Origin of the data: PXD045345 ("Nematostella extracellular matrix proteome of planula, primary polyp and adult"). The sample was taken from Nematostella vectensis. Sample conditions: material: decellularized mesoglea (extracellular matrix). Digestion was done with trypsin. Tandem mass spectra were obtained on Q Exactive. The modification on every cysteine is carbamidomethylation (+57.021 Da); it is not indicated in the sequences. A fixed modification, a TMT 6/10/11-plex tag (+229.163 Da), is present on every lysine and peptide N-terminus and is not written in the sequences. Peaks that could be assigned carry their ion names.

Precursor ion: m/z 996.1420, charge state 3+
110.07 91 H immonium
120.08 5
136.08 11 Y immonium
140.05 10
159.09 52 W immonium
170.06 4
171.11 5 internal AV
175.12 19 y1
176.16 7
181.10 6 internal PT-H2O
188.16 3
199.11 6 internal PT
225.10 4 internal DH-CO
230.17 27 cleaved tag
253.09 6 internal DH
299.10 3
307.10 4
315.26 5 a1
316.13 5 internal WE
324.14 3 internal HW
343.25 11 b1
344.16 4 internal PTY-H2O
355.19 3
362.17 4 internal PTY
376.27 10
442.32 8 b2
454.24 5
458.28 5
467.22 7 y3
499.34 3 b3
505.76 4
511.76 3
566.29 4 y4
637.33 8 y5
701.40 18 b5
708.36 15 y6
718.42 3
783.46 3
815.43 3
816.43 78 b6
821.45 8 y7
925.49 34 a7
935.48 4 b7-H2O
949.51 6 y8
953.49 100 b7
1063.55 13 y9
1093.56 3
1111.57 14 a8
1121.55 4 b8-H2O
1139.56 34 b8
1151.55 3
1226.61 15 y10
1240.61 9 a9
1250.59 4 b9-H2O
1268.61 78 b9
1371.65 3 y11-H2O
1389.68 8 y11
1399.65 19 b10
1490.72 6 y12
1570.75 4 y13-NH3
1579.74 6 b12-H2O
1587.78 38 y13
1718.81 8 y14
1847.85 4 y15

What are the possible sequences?
LVGSDDHWEMPTYYNQIAAVYER
How sure: 0.99